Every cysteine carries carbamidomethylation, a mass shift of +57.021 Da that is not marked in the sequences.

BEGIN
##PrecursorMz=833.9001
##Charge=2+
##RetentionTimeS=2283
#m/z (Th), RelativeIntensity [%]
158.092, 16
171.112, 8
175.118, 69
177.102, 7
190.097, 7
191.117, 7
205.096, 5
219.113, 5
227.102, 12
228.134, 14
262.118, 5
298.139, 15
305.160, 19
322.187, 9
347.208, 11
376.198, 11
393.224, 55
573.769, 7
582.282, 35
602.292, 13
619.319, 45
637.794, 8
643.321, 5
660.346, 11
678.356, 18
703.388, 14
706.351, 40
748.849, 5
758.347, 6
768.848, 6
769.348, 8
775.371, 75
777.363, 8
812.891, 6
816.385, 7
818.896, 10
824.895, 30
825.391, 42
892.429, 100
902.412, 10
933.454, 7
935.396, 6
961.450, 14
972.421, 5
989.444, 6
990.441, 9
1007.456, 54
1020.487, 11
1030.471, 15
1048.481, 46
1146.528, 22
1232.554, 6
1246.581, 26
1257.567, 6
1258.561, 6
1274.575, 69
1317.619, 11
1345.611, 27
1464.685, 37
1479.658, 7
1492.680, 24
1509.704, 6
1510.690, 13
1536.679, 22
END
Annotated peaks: 158.092 y1-NH3 | 171.112 b2 | 175.118 y1 | 177.102 int GF-CO | 191.117 int AF-CO | 205.096 int GF | 219.113 int AF | 227.102 int PE | 228.134 b3 | 262.118 int GGF | 298.139 int PEA | 305.160 y2-NH3 | 322.187 y2 | 376.198 y3-NH3 | 393.224 y3 | 573.769 y9-NH3++ | 582.282 y9++ | 602.292 y5-NH3 | 619.319 y5 | 637.794 b11++ | 643.321 b6-NH3 | 660.346 b6 | 706.351 y6 | 748.849 y12++ | 758.347 b7-NH3 | 768.848 y13-NH3++ | 769.348 y13-NH3++ iso1 | 775.371 b7 | 777.363 y13++ | 824.895 precursor-H2O++ | 825.391 precursor-NH3++ | 892.429 y7 | 933.454 a8 | 961.450 b8 | 989.444 y8-H2O | 1007.456 y8 | 1020.487 a9 | 1030.471 b9-H2O | 1048.481 b9 | 1146.528 y9-NH3 | 1246.581 a11 | 1274.575 b11 | 1317.619 a12 | 1345.611 b12 | 1464.685 a13 | 1479.658 y12-NH3 | 1492.680 b13 | 1536.679 y13-NH3
Candidates: {"IGGFERDWSPEAFR": 0.99}
Modified residues: none; Formula: C76H107N21O22; Matched intensity: 89%; Cleavages seen: 11 of 13; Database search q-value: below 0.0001; From protein: NADH-quinone oxidoreductase subunit D (nuoD, A5FKI7); Species: Flavobacterium johnsoniae; Observed mass: 1665.786 Da

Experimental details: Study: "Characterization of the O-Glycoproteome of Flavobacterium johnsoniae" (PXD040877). The sample under study is from Flavobacterium johnsoniae UW101. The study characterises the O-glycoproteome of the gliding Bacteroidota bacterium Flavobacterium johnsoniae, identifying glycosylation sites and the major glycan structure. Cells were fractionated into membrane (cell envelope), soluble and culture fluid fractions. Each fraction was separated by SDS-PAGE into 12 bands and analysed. Experimental condition: strain: UW101; extract: SDS-PAGE gel bands, trypsin digest. Protease: trypsin. Acquired on Orbitrap Fusion Lumos.